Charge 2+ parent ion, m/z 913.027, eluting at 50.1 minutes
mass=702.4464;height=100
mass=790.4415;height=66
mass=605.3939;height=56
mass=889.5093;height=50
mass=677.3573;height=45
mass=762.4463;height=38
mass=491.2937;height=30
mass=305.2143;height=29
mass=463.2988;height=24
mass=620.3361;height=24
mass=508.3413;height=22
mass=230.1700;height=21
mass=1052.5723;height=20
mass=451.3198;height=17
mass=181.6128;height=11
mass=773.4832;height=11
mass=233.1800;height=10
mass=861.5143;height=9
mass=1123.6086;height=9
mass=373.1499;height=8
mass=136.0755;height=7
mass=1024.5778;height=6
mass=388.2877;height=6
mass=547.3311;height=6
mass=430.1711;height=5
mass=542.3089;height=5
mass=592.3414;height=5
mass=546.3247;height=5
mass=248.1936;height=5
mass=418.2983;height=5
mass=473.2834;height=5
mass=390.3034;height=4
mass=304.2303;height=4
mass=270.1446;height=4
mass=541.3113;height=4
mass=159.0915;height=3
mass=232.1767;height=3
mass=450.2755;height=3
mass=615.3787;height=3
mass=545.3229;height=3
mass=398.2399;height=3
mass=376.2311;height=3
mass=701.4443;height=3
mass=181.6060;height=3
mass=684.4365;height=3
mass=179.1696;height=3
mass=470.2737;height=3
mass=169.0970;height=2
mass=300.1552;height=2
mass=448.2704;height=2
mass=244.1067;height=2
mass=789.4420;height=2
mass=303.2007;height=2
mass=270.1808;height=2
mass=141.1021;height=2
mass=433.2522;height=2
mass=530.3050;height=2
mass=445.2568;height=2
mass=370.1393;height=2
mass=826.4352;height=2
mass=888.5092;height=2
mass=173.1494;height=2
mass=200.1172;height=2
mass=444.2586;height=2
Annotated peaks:
imm Y: 136.08
internal AP-CO: 141.10
imm W: 159.09
internal AP: 169.10
internal GLV: 270.18
internal EGL: 300.16
intact tag: 305.21
y1: 451.32
a1: 463.30
b1: 491.29
y2: 508.34
a2: 592.34
y3: 605.39
b2: 620.34
b3: 677.36
y4-H2O: 684.44
y4: 702.45
a4: 762.45
y5: 773.48
b4: 790.44
a5: 861.51
b5: 889.51
a6: 1024.58
b6: 1052.57
b7: 1123.61
Leading candidate: [+304.2071]-WEGLVYAPPGK[+304.2071]
Chance of being right: 99%
Mods: a TMTpro tag on the N-terminus and a TMTpro tag on K11; Formula: C75[13C]14H135N15[15N]4O21; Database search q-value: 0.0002; Species: Homo sapiens; Stretches of unproven order: none

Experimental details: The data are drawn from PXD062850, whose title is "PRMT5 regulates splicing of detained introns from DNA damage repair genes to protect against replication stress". Taxon: Homo sapiens. Digestion: trypsin. Mass spectrometer Orbitrap Eclipse, fragmentation HCD.